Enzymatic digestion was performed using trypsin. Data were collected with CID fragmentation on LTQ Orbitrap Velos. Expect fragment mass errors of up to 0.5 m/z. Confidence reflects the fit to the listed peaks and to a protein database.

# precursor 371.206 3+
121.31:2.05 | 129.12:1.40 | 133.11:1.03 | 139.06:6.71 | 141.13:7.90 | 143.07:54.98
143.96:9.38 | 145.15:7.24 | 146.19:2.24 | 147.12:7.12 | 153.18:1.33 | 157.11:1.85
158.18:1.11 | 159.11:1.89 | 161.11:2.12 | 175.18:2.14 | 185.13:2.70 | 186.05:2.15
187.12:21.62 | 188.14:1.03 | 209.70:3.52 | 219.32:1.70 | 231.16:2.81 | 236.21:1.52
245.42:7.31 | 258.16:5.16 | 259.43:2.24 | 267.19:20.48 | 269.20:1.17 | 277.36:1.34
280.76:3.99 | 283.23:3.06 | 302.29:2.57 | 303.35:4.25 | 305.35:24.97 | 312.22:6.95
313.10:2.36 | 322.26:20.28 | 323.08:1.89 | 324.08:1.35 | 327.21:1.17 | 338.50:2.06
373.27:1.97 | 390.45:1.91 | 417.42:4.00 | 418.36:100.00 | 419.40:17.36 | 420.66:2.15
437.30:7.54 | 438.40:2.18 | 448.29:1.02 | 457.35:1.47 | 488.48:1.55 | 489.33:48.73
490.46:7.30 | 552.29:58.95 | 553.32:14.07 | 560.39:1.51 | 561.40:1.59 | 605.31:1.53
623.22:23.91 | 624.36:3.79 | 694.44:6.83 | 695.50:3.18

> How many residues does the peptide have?
A total of 7 residues.

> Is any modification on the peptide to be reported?
Yes. Modification entry: an iTRAQ 8-plex tag on the N-terminus.

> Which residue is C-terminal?
Arginine, symbol R.

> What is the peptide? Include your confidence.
{"[iTRAQ8plex]-LAADDFR": 0.99}

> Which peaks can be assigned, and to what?
  175.18 y1
  322.26 y2
  437.30 y3
  552.29 y4
  623.22 y5
  312.22 y5++
  694.44 y6
  418.36 b1
  489.33 b2
  419.40 b1 13C
  438.40 y3 13C
  490.46 b2 13C
  553.32 y4 13C
  624.36 y5 13C
  695.50 y6 13C

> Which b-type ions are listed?
b1 and b2.

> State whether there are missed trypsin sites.
None were missed.

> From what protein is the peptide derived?
Keratin, type I cytoskeletal 24 (Krt24, Q6IFX1, Rattus norvegicus), residues 201 to 207; number of other genes with the same peptide: 22.